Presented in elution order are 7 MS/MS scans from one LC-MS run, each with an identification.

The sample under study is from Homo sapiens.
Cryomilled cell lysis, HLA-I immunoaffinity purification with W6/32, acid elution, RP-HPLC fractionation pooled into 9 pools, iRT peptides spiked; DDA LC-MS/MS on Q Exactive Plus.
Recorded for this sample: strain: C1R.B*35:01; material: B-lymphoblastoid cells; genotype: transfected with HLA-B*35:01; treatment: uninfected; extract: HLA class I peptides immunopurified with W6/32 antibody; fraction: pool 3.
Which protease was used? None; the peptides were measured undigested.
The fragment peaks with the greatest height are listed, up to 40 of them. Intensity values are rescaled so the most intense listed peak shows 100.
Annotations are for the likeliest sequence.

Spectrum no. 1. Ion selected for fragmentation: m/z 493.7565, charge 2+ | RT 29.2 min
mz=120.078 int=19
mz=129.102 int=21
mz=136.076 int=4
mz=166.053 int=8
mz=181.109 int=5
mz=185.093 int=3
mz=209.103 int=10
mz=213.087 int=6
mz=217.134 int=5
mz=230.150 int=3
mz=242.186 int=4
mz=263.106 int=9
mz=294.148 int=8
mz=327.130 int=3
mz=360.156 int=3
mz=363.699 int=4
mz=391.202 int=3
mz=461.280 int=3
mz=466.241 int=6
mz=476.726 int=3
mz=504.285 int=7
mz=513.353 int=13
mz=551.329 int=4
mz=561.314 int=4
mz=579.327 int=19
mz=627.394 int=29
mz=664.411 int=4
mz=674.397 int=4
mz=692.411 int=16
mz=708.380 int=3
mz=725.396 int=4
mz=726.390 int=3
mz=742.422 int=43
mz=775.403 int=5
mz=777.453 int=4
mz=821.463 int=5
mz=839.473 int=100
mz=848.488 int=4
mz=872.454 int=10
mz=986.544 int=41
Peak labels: 166.053 [y1 +M(+15.99)], 263.106 [y2 +P], 391.202 [y3 +K], 504.285 [y4 +I], 775.403 [y7 +GDV], 872.454 [y8 +P], 821.463 [b8]
Peptide: NPGDVIKPM(+15.99)
Match confidence: fairly confident

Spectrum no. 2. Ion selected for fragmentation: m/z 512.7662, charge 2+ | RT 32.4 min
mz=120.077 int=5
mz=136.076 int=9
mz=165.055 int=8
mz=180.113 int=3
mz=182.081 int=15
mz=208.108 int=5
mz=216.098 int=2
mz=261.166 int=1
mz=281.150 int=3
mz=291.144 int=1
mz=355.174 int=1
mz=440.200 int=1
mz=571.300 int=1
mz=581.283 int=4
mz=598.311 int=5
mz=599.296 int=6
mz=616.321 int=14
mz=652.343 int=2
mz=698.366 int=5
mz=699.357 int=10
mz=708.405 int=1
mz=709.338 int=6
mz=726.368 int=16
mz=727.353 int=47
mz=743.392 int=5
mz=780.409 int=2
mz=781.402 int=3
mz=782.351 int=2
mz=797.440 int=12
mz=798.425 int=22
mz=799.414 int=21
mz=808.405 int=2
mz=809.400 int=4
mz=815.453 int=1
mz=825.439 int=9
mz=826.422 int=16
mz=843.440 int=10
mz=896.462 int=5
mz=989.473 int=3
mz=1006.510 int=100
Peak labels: 182.081 [y1 +Y], 281.150 [y2 +V], 652.343 [y5 +RSQ], 799.414 [y6 +F], 896.462 [y7 +P], 616.321 [b5], 843.440 [b7 +QV], 781.402 [y6-H2O], 208.108 [b2-H2O], 355.174 [b3-H2O], 598.311 [b5-H2O], 599.296 [b5-NH3], 726.368 [b6-H2O], 727.353 [b6-NH3], 825.439 [b7-H2O], 826.422 [b7-NH3], 815.453 [a7], 216.098 [internal SQ], 136.076 [imm. Y]
Peptide: QPFRSQVY
Match confidence: confident

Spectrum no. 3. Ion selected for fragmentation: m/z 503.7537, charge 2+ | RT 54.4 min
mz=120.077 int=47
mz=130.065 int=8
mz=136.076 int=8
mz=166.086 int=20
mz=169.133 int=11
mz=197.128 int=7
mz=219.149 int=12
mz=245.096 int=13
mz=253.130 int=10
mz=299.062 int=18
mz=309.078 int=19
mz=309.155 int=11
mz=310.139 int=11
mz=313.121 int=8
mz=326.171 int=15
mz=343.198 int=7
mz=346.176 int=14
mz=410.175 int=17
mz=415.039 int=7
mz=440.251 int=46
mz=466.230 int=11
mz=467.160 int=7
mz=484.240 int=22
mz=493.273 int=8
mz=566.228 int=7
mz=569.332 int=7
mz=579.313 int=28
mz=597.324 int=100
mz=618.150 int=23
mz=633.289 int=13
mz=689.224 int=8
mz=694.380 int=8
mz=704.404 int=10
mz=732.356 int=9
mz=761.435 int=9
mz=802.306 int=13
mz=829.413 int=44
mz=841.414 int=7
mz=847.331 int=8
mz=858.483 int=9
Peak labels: 166.086 [y1 +F], 313.121 [y2 +M(+15.99)], 410.175 [y3 +P], 597.324 [b6], 694.380 [b7 +P], 841.414 [b8 +M(+15.99)], 346.176 [y3-CH4SO], 633.289 [y6-CH4SO], 732.356 [y7-CH4SO], 829.413 [y8-CH4SO], 579.313 [b6-H2O], 569.332 [a6], 326.171 [internal PVE], 484.240 [internal PVESA]
Peptide: IPVESAPM(+15.99)F
Match confidence: fairly confident

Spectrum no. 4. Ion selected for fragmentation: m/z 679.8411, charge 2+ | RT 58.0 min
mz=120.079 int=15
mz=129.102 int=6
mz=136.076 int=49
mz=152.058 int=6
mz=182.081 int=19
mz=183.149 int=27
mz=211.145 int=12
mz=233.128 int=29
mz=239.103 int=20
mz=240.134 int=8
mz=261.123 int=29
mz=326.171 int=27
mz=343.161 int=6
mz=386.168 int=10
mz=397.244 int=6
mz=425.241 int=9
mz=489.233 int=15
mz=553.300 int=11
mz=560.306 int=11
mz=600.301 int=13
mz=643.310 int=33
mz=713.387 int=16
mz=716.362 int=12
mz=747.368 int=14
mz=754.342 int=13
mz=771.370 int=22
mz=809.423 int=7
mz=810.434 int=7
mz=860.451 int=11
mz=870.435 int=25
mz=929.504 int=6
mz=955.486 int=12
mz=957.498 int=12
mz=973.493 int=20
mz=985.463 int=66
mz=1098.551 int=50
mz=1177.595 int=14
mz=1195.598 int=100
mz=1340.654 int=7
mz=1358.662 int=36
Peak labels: 182.081 [y1 +Y], 239.103 [y2 +G], 386.168 [y3 +F], 643.310 [y5 +KE], 771.370 [y6 +Q], 870.435 [y7 +V], 985.463 [y8 +D], 1098.551 [y9 +L], 1195.598 [y10 +P], 261.123 [b2 +YP], 489.233 [b4 +LD], 716.362 [b6 +VQ], 973.493 [b8 +KE], 1177.595 [b10 +FG], 754.342 [y6-NH3], 955.486 [b8-H2O], 233.128 [a2], 1358.662 [p], 183.149 [internal PL-CO], 211.145 [internal PL], 326.171 [internal PLD], 343.161 [internal DVQ], 425.241 [internal PLDV], 553.300 [internal PLDVQ], 120.079 [imm. F], 136.076 [imm. Y]
Peptide: YPLDVQKEFGY
Match confidence: confident

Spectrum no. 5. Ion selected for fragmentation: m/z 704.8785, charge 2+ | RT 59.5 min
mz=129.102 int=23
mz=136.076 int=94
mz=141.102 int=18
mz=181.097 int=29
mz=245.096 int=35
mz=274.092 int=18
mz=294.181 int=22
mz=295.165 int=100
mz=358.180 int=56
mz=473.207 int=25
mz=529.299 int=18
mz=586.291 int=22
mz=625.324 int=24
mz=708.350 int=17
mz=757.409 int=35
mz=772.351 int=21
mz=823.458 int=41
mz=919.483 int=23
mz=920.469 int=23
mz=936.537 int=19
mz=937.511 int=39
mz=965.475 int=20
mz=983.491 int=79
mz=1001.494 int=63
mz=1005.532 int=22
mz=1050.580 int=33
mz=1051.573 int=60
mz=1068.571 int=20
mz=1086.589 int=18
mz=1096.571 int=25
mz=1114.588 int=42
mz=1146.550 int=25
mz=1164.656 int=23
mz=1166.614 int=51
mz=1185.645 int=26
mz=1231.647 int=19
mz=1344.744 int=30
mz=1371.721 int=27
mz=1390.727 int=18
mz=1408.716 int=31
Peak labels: 295.165 [y2 +YL], 823.458 [y7], 936.537 [y8 +L], 1051.573 [y9 +D], 1164.656 [y10 +I], 245.096 [b2 +M(+15.99)P], 358.180 [b3 +I], 473.207 [b4 +D], 586.291 [b5 +L], 772.351 [b7 +GE], 1001.494 [b9 +KT], 1114.588 [b10 +I], 181.097 [b2-CH4SO], 294.181 [b3-CH4SO], 983.491 [b9-H2O], 1050.580 [b10-CH4SO], 1096.571 [b10-H2O], 1086.589 [a10], 625.324 [internal PIDLGE], 136.076 [imm. Y]
Peptide: M(+15.99)PIDLGEKTIYL
Match confidence: confident

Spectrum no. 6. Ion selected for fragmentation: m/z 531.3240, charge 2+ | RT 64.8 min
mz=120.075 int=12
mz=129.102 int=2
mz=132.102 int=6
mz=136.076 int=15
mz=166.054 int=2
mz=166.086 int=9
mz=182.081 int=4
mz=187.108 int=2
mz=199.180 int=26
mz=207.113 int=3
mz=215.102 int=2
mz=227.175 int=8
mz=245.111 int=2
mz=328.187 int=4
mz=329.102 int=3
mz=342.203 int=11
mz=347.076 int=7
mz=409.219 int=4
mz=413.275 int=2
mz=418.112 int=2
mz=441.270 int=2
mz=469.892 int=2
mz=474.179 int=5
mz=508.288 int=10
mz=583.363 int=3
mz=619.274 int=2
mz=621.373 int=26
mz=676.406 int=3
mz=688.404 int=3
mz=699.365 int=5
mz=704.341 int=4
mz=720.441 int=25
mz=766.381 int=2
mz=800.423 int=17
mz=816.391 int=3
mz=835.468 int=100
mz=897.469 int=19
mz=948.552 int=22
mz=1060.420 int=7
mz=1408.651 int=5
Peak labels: 166.086 [y1 +F], 409.219 [y3 +RS], 508.288 [y4 +V], 621.373 [y5 +I], 720.441 [y6 +V], 835.468 [y7 +D], 948.552 [y8 +L], 227.175 [b2 +IL], 342.203 [b3 +D], 441.270 [b4 +V], 199.180 [a2], 413.275 [a4], 187.108 [internal DV-CO], 215.102 [internal DV], 328.187 [internal LDV]
Peptide: ILDVIVRSF
Match confidence: confident

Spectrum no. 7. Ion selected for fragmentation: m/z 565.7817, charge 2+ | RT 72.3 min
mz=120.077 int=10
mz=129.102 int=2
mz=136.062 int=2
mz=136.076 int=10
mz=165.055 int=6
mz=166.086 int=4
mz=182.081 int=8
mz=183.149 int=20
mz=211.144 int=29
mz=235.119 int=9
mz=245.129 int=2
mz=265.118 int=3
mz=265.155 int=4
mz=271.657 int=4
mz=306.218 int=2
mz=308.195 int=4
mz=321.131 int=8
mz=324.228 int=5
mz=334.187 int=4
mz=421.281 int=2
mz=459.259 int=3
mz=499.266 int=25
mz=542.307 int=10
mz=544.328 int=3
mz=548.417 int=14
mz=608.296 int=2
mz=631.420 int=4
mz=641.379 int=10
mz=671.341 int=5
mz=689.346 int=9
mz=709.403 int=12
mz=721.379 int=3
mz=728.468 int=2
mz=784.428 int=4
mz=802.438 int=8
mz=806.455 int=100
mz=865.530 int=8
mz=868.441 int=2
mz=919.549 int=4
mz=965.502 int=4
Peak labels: 182.081 [y1 +Y], 459.259 [b4], 689.346 [b6 +TE], 802.438 [b7 +L], 265.118 [y2-CH4SO], 608.296 [y5-CH4SO], 721.379 [y6-CH4SO], 868.441 [y7-CH4SO], 965.502 [y8-CH4SO], 542.307 [b5-H2O], 671.341 [b6-H2O], 784.428 [b7-H2O], 136.076 [imm. Y]
Peptide: TPFLTELM(+15.99)Y
Match confidence: confident
Probable second peptide in the scan: LPLPPIPHVF, charge 2, m/z 565.35; its peaks: 166.086 [y1], 211.144 [b2], 265.155 [y2], 324.228 [b3], 421.281 [b4], 499.266 [y4], 631.420 [b6], 709.403 [y6], 728.468 [b7], 806.455 [y7], 865.530 [b8]